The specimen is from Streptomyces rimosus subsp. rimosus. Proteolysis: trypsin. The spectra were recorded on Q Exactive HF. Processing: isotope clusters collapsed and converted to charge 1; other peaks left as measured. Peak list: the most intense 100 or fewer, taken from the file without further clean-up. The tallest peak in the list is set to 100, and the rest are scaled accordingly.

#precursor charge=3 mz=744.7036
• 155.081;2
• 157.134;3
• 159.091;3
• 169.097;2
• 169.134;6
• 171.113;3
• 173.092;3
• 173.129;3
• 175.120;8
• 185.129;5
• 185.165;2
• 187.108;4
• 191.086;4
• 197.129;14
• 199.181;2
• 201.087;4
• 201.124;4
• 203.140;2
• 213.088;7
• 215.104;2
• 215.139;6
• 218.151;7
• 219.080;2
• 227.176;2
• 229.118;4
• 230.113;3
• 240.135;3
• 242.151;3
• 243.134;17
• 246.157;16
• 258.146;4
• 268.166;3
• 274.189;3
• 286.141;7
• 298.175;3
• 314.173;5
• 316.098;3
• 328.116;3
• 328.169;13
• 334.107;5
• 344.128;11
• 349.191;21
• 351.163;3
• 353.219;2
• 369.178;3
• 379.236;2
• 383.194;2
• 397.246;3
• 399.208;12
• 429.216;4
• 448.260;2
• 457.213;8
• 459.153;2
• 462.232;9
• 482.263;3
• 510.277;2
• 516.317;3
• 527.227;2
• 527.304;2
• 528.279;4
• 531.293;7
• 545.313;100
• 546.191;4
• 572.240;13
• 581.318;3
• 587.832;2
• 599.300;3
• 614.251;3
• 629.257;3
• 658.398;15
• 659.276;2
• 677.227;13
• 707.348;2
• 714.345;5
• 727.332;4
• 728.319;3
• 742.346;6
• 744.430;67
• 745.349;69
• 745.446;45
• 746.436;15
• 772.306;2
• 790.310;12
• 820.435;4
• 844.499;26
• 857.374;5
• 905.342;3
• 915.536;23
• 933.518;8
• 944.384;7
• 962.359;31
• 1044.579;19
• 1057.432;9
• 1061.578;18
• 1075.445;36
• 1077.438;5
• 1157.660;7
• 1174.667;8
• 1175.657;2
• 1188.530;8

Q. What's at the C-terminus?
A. K, lysine.

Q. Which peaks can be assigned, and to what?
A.
  169.10 internal-VS-H2O
  169.13 internal-PV-CO
  171.11 internal-GI
  173.09 internal-EA-CO
  187.11 internal-VS
  191.09 a2
  197.13 internal-PV
  199.18 internal-II-CO
  201.09 internal-EA
  201.12 y2-NH3
  213.09 internal-DP
  215.14 internal-IE-CO
  218.15 y2
  219.08 b2
  227.18 internal-II
  229.12 internal-ID
  240.14 internal-AVS-H2O
  243.13 internal-IE
  258.15 internal-AVS
  286.14 internal-IDG
  298.18 internal-SIP
  314.17 internal-IEA
  316.10 b3-H2O
  328.12 internal-DPD
  328.17 internal-PVM
  334.11 b3
  344.13 internal-PDM
  349.19 y3
  397.25 internal-VSIP
  399.21 internal-PVMA
  448.26 y4
  457.21 internal-PDMI
  459.15 internal-DPDM
  545.31 y5
  546.19 b5
  572.24 internal-PDMID
  658.40 y6
  677.23 b6
  772.31 b7-H2O
  790.31 b7
  844.50 y8
  905.34 b8
  915.54 y9
  962.36 b9
  1044.58 y10
  1057.43 b10-H2O
  1075.45 b10
  1157.66 y11
  1188.53 b11

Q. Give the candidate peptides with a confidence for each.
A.
  MSDPDMIDGIIEAVSIPVMAK	0.99

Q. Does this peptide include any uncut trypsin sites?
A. None.